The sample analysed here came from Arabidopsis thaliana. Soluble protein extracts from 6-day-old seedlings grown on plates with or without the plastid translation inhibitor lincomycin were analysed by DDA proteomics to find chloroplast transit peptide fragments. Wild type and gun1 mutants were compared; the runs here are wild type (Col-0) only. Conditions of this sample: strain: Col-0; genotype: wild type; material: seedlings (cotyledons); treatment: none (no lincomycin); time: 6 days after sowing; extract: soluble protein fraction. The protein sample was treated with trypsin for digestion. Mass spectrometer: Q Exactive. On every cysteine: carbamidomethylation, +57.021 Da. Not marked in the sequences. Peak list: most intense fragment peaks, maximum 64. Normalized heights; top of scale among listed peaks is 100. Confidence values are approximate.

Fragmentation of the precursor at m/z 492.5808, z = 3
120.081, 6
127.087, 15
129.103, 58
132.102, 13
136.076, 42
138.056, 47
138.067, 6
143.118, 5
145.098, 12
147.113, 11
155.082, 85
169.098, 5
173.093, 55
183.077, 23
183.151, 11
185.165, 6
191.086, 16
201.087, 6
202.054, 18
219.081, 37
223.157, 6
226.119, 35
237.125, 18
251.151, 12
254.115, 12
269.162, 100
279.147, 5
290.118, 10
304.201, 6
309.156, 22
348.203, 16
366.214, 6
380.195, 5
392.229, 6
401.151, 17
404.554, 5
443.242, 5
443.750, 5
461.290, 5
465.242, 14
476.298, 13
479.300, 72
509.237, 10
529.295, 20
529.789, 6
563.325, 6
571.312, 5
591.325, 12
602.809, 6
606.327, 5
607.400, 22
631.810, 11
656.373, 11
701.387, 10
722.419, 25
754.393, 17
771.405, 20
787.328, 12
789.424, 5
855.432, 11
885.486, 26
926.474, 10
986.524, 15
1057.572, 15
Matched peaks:
y1: 132.102
y2: 269.162
y4: 479.300
y5: 607.400
y5++: 304.201
y6: 722.419
y7: 885.486
y7++: 443.242
y8: 986.524
y9: 1057.572
y9++: 529.295
y10++: 602.809
b2: 201.087
y2-H2O: 251.151
y4-H2O: 461.290
b2-H2O: 183.077
b3-H2O: 254.115
b4-H2O: 401.151
a2: 173.093
internal AM[+15.9949]-CO: 191.086
internal AM[+15.9949]: 219.081
internal AAM[+15.9949]: 290.118
internal PIH: 348.203
internal KPIH: 476.298
immonium Y: 136.076
Peptide call: EAAM[+15.9949]ATYDKPIHI (firm, 99%)
Modifications: oxidation on M4 | Chemical formula: C65H102N16O21S | Calculated mass: 1474.7126 Da | Precursor mass error: +5.4 ppm | Backbone bonds with an ion: 10 of 12 | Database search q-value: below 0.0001 | Order taken from the database: E1-A2, P10-I11